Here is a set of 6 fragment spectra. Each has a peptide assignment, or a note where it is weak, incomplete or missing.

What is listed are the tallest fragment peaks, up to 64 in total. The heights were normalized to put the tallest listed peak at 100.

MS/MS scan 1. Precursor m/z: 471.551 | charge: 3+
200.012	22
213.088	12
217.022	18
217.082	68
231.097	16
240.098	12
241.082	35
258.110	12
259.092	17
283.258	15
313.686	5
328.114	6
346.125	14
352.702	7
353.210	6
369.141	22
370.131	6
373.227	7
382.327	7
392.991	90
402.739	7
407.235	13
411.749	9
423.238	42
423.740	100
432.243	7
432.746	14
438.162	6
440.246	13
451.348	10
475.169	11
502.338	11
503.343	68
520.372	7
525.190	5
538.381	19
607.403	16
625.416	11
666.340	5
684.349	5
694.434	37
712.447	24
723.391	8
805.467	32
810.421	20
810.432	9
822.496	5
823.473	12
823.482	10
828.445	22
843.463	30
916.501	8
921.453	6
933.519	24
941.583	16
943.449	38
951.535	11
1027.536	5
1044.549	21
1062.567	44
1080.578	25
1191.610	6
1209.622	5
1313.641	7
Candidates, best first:
- SEEEQSSSS[Phospho]VK[Label:2H(4)]K[Label:2H(4)] (moderate, 70%)
- SEEEQSSS[Phospho]SVK[Label:2H(4)]K[Label:2H(4)] (very low, 20%)
- SEEEQSS[Phospho]SSVK[Label:2H(4)]K[Label:2H(4)] (very low, 5%)
Same sequence; the site is what is uncertain.
Fragment ions for the first candidate:
200.012	22	n/a
213.088	12	n/a
217.022	18	n/a
217.082	68	b2
231.097	16	n/a
240.098	12	n/a
241.082	35	n/a
258.110	12	n/a
259.092	17	n/a
283.258	15	y2
313.686	5	n/a
328.114	6	b3-H2O
346.125	14	b3
352.702	7	n/a
353.210	6	n/a
369.141	22	n/a
370.131	6	n/a
373.227	7	n/a
382.327	7	y3
392.991	90	n/a
402.739	7	n/a
407.235	13	n/a
411.749	9	n/a
423.238	42	n/a
423.740	100	n/a
432.243	7	n/a
432.746	14	n/a
438.162	6	n/a
440.246	13	n/a
451.348	10	y4-H3PO4
475.169	11	b4
502.338	11	n/a
503.343	68	n/a
520.372	7	n/a
525.190	5	n/a
538.381	19	y5-H3PO4
607.403	16	n/a
625.416	11	y6-H3PO4
666.340	5	n/a
684.349	5	n/a
694.434	37	n/a
712.447	24	y7-H3PO4
723.391	8	y6
805.467	32	n/a
810.421	20	y7
810.432	9	n/a
822.496	5	n/a
823.473	12	n/a
823.482	10	n/a
828.445	22	n/a
843.463	30	n/a
916.501	8	n/a
921.453	6	y8-NH3
933.519	24	n/a
941.583	16	n/a
943.449	38	n/a
951.535	11	n/a
1027.536	5	n/a
1044.549	21	n/a
1062.567	44	n/a
1080.578	25	n/a
1191.610	6	n/a
1209.622	5	n/a
1313.641	7	n/a

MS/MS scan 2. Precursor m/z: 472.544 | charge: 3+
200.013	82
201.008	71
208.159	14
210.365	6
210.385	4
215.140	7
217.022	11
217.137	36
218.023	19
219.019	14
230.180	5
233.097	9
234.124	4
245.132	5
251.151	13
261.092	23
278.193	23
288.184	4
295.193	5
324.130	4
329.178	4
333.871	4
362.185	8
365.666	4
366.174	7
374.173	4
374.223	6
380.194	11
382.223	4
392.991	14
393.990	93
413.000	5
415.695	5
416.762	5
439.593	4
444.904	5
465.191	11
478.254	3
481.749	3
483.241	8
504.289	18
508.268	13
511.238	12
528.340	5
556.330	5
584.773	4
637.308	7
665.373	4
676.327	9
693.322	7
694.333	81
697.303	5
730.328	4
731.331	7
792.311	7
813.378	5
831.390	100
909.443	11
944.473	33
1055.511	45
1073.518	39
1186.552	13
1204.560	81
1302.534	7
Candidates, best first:
- LMELHGEGS[Phospho]SSGK[Label:2H(4)] (very high, 98%)
Fragment ions:
200.013	82	n/a
201.008	71	n/a
208.159	14	y2
210.365	6	n/a
210.385	4	n/a
215.140	7	n/a
217.022	11	n/a
217.137	36	a2
218.023	19	n/a
219.019	14	n/a
230.180	5	n/a
233.097	9	int(ME-CO)
234.124	4	n/a
245.132	5	b2
251.151	13	int(LH)
261.092	23	int(ME)
278.193	23	n/a
288.184	4	n/a
295.193	5	y3
324.130	4	int(HGE)
329.178	4	n/a
333.871	4	n/a
362.185	8	int(ELH-H2O)
365.666	4	n/a
366.174	7	n/a
374.173	4	b3
374.223	6	n/a
380.194	11	int(ELH)
382.223	4	y4
392.991	14	n/a
393.990	93	n/a
413.000	5	n/a
415.695	5	n/a
416.762	5	n/a
439.593	4	n/a
444.904	5	n/a
465.191	11	y9++
478.254	3	n/a
481.749	3	n/a
483.241	8	n/a
504.289	18	n/a
508.268	13	y6-H3PO4
511.238	12	int(MELH)
528.340	5	n/a
556.330	5	n/a
584.773	4	n/a
637.308	7	y7-H3PO4
665.373	4	n/a
676.327	9	n/a
693.322	7	n/a
694.333	81	y8-H3PO4
697.303	5	n/a
730.328	4	n/a
731.331	7	n/a
792.311	7	y8
813.378	5	n/a
831.390	100	y9-H3PO4
909.443	11	n/a
944.473	33	y10-H3PO4
1055.511	45	n/a
1073.518	39	y11-H3PO4
1186.552	13	n/a
1204.560	81	y12-H3PO4
1302.534	7	y12

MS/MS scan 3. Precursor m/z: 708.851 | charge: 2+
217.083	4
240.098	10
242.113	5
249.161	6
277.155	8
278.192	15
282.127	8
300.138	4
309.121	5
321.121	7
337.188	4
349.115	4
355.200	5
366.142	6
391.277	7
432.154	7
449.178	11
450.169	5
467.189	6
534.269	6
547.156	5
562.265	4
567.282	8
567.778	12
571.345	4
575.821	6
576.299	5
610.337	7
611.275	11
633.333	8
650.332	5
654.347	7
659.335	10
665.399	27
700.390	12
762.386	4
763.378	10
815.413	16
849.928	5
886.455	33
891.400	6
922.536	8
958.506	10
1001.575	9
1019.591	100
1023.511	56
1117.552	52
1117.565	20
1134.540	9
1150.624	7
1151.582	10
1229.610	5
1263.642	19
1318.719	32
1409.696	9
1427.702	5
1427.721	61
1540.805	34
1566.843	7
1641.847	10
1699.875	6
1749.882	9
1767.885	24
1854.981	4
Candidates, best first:
- APMPGSLPDS[Phospho]AR[Label:13C(6)]K[Label:2H(4)] (high, 90%)
Fragment ions:
217.083	4	n/a
240.098	10	n/a
242.113	5	int(PGS)
249.161	6	n/a
277.155	8	n/a
278.192	15	n/a
282.127	8	b3-H2O
300.138	4	b3
309.121	5	n/a
321.121	7	n/a
337.188	4	n/a
349.115	4	n/a
355.200	5	int(PGSL)
366.142	6	n/a
391.277	7	n/a
432.154	7	n/a
449.178	11	n/a
450.169	5	n/a
467.189	6	n/a
534.269	6	y4-NH3
547.156	5	n/a
562.265	4	n/a
567.282	8	int(PGSLPD)
567.778	12	n/a
571.345	4	n/a
575.821	6	y11-H3PO4++
576.299	5	n/a
610.337	7	n/a
611.275	11	n/a
633.333	8	n/a
650.332	5	n/a
654.347	7	b7
659.335	10	n/a
665.399	27	y6-H3PO4
700.390	12	n/a
762.386	4	n/a
763.378	10	y6
815.413	16	n/a
849.928	5	n/a
886.455	33	n/a
891.400	6	n/a
922.536	8	y9-H3PO4
958.506	10	n/a
1001.575	9	n/a
1019.591	100	y10-H3PO4
1023.511	56	n/a
1117.552	52	n/a
1117.565	20	y10
1134.540	9	n/a
1150.624	7	y11-H3PO4
1151.582	10	n/a
1229.610	5	n/a
1263.642	19	n/a
1318.719	32	n/a
1409.696	9	n/a
1427.702	5	n/a
1427.721	61	n/a
1540.805	34	n/a
1566.843	7	n/a
1641.847	10	n/a
1699.875	6	n/a
1749.882	9	n/a
1767.885	24	n/a
1854.981	4	n/a

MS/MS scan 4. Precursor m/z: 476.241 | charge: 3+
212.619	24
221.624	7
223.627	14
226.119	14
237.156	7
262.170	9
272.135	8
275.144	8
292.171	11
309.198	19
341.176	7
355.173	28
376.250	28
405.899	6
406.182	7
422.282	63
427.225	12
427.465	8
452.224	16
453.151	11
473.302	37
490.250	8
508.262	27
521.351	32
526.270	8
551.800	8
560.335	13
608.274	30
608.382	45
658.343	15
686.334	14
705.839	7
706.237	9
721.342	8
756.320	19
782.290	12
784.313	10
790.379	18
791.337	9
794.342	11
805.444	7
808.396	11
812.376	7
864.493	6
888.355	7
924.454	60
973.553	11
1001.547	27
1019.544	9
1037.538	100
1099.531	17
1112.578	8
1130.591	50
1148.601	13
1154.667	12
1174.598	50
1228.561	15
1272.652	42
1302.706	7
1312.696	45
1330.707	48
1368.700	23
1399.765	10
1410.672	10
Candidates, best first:
- S[Phospho]SSR[Label:13C(6)]SDLSVIQR[Label:13C(6)] (very low, 30%)
- SSSR[Label:13C(6)]S[Phospho]DLSVIQR[Label:13C(6)] (very low, 25%)
- SSS[Phospho]R[Label:13C(6)]SDLSVIQR[Label:13C(6)] (very low, 25%)
- SS[Phospho]SR[Label:13C(6)]SDLSVIQR[Label:13C(6)] (very low, 15%)
Same sequence; the site is what is uncertain.
Fragment ions for the first candidate:
212.619	24	n/a
221.624	7	n/a
223.627	14	n/a
226.119	14	n/a
237.156	7	n/a
262.170	9	n/a
272.135	8	n/a
275.144	8	n/a
292.171	11	y2-NH3
309.198	19	y2
341.176	7	n/a
355.173	28	n/a
376.250	28	n/a
405.899	6	n/a
406.182	7	n/a
422.282	63	y3
427.225	12	n/a
427.465	8	n/a
452.224	16	int(SR[Label:13C(6)]SD)
453.151	11	n/a
473.302	37	n/a
490.250	8	n/a
508.262	27	n/a
521.351	32	y4
526.270	8	n/a
551.800	8	n/a
560.335	13	n/a
608.274	30	b6-H3PO4
608.382	45	y5
658.343	15	n/a
686.334	14	n/a
705.839	7	n/a
706.237	9	n/a
721.342	8	n/a
756.320	19	n/a
782.290	12	n/a
784.313	10	n/a
790.379	18	n/a
791.337	9	n/a
794.342	11	n/a
805.444	7	n/a
808.396	11	b8-H3PO4
812.376	7	n/a
864.493	6	n/a
888.355	7	b8-H2O
924.454	60	n/a
973.553	11	n/a
1001.547	27	n/a
1019.544	9	n/a
1037.538	100	n/a
1099.531	17	n/a
1112.578	8	n/a
1130.591	50	n/a
1148.601	13	b11-H3PO4
1154.667	12	y10-H2O
1174.598	50	n/a
1228.561	15	b11-H2O
1272.652	42	n/a
1302.706	7	n/a
1312.696	45	n/a
1330.707	48	n/a
1368.700	23	n/a
1399.765	10	n/a
1410.672	10	n/a

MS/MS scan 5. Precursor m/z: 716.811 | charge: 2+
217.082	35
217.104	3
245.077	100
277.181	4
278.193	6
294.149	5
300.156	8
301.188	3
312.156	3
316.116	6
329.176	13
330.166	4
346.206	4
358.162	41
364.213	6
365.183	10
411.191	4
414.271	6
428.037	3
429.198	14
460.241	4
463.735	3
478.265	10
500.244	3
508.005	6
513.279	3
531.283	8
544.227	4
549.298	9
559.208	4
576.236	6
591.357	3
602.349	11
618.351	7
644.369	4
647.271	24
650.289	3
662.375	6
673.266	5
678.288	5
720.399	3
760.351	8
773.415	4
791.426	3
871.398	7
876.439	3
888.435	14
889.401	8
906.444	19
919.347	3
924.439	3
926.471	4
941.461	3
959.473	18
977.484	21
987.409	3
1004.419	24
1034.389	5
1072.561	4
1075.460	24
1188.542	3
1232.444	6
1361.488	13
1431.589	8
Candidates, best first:
- DELADEIANSS[Phospho]GK[Label:2H(4)] (moderate, 75%)
- DELADEIANS[Phospho]SGK[Label:2H(4)] (very low, 25%)
Same sequence; the site is what is uncertain.
Fragment ions for the first candidate:
217.082	35	a2
217.104	3	n/a
245.077	100	b2
277.181	4	y3-H3PO4
278.193	6	n/a
294.149	5	n/a
300.156	8	int(LAD)
301.188	3	n/a
312.156	3	n/a
316.116	6	int(ADE)
329.176	13	n/a
330.166	4	a3
346.206	4	n/a
358.162	41	b3
364.213	6	y4-H3PO4
365.183	10	n/a
411.191	4	b4-H2O
414.271	6	n/a
428.037	3	n/a
429.198	14	b4
460.241	4	n/a
463.735	3	n/a
478.265	10	y5-H3PO4
500.244	3	n/a
508.005	6	n/a
513.279	3	n/a
531.283	8	n/a
544.227	4	b5
549.298	9	y6-H3PO4
559.208	4	y5-NH3
576.236	6	y5
591.357	3	n/a
602.349	11	n/a
618.351	7	n/a
644.369	4	n/a
647.271	24	y6
650.289	3	y12-H2O++
662.375	6	y7-H3PO4
673.266	5	b6
678.288	5	n/a
720.399	3	n/a
760.351	8	y7
773.415	4	n/a
791.426	3	y8-H3PO4
871.398	7	y8-H2O
876.439	3	n/a
888.435	14	n/a
889.401	8	y8
906.444	19	y9-H3PO4
919.347	3	n/a
924.439	3	n/a
926.471	4	n/a
941.461	3	n/a
959.473	18	n/a
977.484	21	y10-H3PO4
987.409	3	y9-NH3
1004.419	24	y9
1034.389	5	n/a
1072.561	4	n/a
1075.460	24	y10
1188.542	3	y11
1232.444	6	n/a
1361.488	13	n/a
1431.589	8	n/a

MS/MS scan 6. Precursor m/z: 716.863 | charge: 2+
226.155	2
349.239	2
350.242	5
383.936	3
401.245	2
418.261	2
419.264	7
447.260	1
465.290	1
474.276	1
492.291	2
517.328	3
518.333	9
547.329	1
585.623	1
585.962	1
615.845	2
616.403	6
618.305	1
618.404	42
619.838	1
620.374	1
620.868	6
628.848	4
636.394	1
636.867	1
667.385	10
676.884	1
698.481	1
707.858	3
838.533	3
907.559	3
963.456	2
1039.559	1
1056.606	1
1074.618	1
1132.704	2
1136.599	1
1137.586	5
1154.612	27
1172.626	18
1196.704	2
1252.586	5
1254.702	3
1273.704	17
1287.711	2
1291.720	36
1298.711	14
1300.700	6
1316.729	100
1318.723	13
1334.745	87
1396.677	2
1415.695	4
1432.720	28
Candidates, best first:
- R[Label:13C(6)]SFSS[Phospho]QR[Label:13C(6)]PVDR[Label:13C(6)] (low, 45%)
- R[Label:13C(6)]SFS[Phospho]SQR[Label:13C(6)]PVDR[Label:13C(6)] (very low, 30%)
- R[Label:13C(6)]S[Phospho]FSSQR[Label:13C(6)]PVDR[Label:13C(6)] (very low, 15%)
Same sequence; the site is what is uncertain.
Fragment ions for the first candidate:
226.155	2	n/a
349.239	2	n/a
350.242	5	n/a
383.936	3	n/a
401.245	2	n/a
418.261	2	n/a
419.264	7	n/a
447.260	1	n/a
465.290	1	n/a
474.276	1	y4-H2O
492.291	2	y4
517.328	3	n/a
518.333	9	n/a
547.329	1	n/a
585.623	1	n/a
585.962	1	n/a
615.845	2	n/a
616.403	6	n/a
618.305	1	b10-NH3++
618.404	42	n/a
619.838	1	n/a
620.374	1	n/a
620.868	6	n/a
628.848	4	n/a
636.394	1	y5-H2O
636.867	1	n/a
667.385	10	n/a
676.884	1	n/a
698.481	1	n/a
707.858	3	precursor-H2O++
838.533	3	n/a
907.559	3	n/a
963.456	2	n/a
1039.559	1	b9-H3PO4
1056.606	1	n/a
1074.618	1	n/a
1132.704	2	n/a
1136.599	1	n/a
1137.586	5	b9
1154.612	27	b10-H3PO4
1172.626	18	y10-H3PO4
1196.704	2	n/a
1252.586	5	b10
1254.702	3	n/a
1273.704	17	n/a
1287.711	2	n/a
1291.720	36	n/a
1298.711	14	n/a
1300.700	6	n/a
1316.729	100	n/a
1318.723	13	n/a
1334.745	87	n/a
1396.677	2	n/a
1415.695	4	n/a
1432.720	28	precursor

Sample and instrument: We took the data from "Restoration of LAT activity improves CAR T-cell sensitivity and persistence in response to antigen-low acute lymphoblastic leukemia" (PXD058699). The specimen is from Homo sapiens. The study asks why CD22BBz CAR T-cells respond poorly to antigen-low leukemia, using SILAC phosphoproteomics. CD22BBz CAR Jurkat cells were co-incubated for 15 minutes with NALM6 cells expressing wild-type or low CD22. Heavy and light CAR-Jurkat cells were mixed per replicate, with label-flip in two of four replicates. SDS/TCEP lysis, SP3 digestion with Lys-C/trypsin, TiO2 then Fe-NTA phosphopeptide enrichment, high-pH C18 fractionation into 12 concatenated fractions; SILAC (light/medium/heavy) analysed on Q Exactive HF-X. Enzyme: trypsin. Acquisition was done on Q Exactive HF-X. Where isotope peaks gave a fragment's charge, it was converted to its singly charged m/z.